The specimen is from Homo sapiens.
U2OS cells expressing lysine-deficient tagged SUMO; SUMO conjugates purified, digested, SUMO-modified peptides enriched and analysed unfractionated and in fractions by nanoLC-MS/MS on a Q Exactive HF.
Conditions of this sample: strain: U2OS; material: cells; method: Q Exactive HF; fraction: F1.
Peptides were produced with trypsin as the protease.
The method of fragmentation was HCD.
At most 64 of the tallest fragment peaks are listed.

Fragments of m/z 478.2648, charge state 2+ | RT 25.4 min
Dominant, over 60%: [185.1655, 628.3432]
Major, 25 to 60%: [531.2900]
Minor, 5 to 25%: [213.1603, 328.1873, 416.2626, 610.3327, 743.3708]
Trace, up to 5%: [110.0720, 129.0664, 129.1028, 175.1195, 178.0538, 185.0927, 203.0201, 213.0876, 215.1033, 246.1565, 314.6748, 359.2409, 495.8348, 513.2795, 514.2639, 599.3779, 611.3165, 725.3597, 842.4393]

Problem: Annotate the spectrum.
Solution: 175.1195 = y1 +R; 246.1565 = y2 +A; 359.2409 = y3 +L; 416.2626 = y4 +G; 531.2900 = y5 +N[+0.9840]; 628.3432 = y6 +P; 314.6748 = y6(2+); 743.3708 = y7 +D; 842.4393 = y8 +V; 213.1603 = b2 +IV; 328.1873 = b3 +D; 514.2639 = y5-17; 611.3165 = y6-17; 725.3597 = y7-18; 185.1655 = a2; 185.0927 = DP-28 internal; 213.0876 = DP internal; 215.1033 = VD internal

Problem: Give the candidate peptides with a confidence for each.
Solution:
* IVDPN[+0.9840]GLAR | 0.99

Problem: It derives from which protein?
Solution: Transcription factor ETV6 (ETV6, P41212), residues 370 to 378.